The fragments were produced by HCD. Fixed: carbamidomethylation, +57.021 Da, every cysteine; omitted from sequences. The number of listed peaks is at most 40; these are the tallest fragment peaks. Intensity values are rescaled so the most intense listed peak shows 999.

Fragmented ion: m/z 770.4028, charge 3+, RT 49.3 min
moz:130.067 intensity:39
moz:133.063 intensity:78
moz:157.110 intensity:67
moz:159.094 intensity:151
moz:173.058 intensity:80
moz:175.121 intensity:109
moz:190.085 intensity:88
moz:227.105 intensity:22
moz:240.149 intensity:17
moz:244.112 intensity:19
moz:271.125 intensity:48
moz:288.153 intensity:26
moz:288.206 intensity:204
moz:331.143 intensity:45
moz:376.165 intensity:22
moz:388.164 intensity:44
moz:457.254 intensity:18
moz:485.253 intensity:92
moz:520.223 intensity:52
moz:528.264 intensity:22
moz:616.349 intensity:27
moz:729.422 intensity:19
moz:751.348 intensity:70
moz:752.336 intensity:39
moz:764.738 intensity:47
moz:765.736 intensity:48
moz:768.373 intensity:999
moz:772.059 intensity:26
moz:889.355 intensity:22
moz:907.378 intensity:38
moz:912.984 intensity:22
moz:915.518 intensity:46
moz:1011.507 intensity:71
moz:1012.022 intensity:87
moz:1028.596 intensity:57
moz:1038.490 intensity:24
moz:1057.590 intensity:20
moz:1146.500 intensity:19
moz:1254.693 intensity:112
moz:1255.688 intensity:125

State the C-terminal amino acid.
Residue: arginine (R).

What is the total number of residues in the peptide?
Number of residues: 19.

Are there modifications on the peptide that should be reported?
Modifications to report: none.

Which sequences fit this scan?
- RQAEPADMRPEIWIAQELR, probability 99%

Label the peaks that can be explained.
768.373 b7
288.206 y2
159.094 imm(W)
1255.688 y10 M+1
1254.693 y10
175.121 y1
485.253 b4
1011.507 b17 2+
751.348 b7-NH3
157.110 y1-H2O
1028.596 y8
764.738 precursor-NH3 3+
915.518 y7
616.349 y5
288.153 internal MR
1038.490 b9-NH3
227.105 internal EP
528.264 b9 2+
912.984 y15 2+
457.254 a4

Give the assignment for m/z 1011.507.
The annotation at m/z 1011.507 is b17 2+, which stands for the first 17 residues (RQAEPADMRPEIWIAQE), charge 2+.

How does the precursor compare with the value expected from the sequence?
Against the calculated m/z of 770.3988, the error is +5.2 ppm.

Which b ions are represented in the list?
b4, b7, b9 and b17.

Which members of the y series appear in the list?
y1, y2, y5, y7, y8, y10 and y15.